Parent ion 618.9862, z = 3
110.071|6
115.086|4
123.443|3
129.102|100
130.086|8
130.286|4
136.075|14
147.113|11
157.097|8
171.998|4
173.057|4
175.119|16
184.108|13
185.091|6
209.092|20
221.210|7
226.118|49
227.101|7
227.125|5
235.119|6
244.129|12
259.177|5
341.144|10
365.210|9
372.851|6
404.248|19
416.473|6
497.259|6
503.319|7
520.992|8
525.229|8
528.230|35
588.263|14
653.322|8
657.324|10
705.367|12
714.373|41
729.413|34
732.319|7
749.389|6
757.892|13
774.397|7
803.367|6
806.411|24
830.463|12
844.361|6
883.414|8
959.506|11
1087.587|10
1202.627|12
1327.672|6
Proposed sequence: DKPSPQDKETPEVSGLK
Reliability: 0.99
Chemical formula: C79H131N21O30
Precursor error: -0.2 ppm
Matched intensity: 65%
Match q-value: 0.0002
Order taken from the database: D1-K2, P5-Q6, P11-E12, S14-L16
Explained peaks: 129.10: y1-H2O, 226.12: b2-H2O, 714.37: y13++, 729.41: y7, 806.41: y15++, 404.25: y4, 757.89: y14++, 1202.63: y11, 830.46: y8, 244.13: b2, 705.37: y13-H2O++, 959.51: y9, 147.11: y1, 341.14: internal-PQD, 1087.59: y10, 657.32: y12-NH3++, 365.21: y7++, 157.10: internal-PS-CO, 525.23: internal-PSPQD, 130.09: y1-NH3, 653.32: b6, 503.32: y5, 227.10: b2-NH3, 185.09: internal-PS

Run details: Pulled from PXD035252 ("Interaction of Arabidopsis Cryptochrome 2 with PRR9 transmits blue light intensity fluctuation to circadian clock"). The origin of the sample is Arabidopsis thaliana. Peptides were generated by digestion with trypsin. The instrument was Orbitrap Fusion Lumos, and the fragmentation method was HCD.